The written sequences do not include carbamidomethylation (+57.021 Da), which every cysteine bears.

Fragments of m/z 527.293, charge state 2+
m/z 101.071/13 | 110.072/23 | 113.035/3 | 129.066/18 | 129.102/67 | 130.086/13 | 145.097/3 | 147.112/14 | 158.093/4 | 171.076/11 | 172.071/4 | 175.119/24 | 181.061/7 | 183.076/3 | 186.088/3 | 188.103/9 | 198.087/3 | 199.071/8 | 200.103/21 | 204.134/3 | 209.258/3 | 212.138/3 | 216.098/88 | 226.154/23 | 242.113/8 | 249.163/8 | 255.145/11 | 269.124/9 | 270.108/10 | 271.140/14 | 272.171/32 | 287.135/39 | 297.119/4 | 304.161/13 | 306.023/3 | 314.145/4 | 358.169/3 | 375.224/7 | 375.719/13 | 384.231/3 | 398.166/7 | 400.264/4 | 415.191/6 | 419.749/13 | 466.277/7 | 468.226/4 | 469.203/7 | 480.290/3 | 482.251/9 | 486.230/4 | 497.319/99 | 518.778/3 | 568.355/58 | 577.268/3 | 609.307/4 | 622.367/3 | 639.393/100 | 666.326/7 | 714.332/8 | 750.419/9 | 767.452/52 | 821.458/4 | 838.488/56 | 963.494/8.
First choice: TNAQAAPKPR, 99%
PTMs: none
Chemical formula: C44H76N16O14
Matched intensity: 74%
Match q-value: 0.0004
Species: Homo sapiens
Order not shown by the fragments: T1-N2
What each peak is: 101.071 is Imm-Q, 158.093 is y1-NH3, 175.119 is y1, 186.088 is internal NA, 188.103 is a2, 198.087 is b2-H2O, 199.071 is b2-NH3, 200.103 is internal AQ, 216.098 is b2, 226.154 is internal PK, 255.145 is y2-NH3, 269.124 is b3-H2O, 270.108 is b3-NH3, 271.140 is internal AQA, 272.171 is y2, 287.135 is b3, 314.145 is internal NAQ, 375.719 is y7-NH3++, 384.231 is y7++, 398.166 is b4-NH3, 400.264 is y3, 415.191 is b4, 419.749 is y8++, 469.203 is b5-NH3, 480.290 is y4-NH3, 486.230 is b5, 497.319 is y4, 518.778 is parent-NH3++, 568.355 is y5, 622.367 is y6-NH3, 639.393 is y6, 750.419 is y7-NH3, 767.452 is y7, 821.458 is y8-NH3, 838.488 is y8

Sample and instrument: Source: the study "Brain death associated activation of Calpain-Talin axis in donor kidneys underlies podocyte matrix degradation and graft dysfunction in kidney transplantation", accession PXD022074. organism=Homo sapiens. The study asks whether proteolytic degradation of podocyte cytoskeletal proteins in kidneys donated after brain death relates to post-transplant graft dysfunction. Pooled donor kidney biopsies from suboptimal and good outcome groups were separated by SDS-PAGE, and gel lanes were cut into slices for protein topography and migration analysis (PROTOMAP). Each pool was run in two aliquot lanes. Experimental condition: run type: fraction series; material: kidney cortex biopsy, pooled; fraction: gel slice 06. Digestion enzyme: trypsin. MS/MS acquired on Q Exactive HF.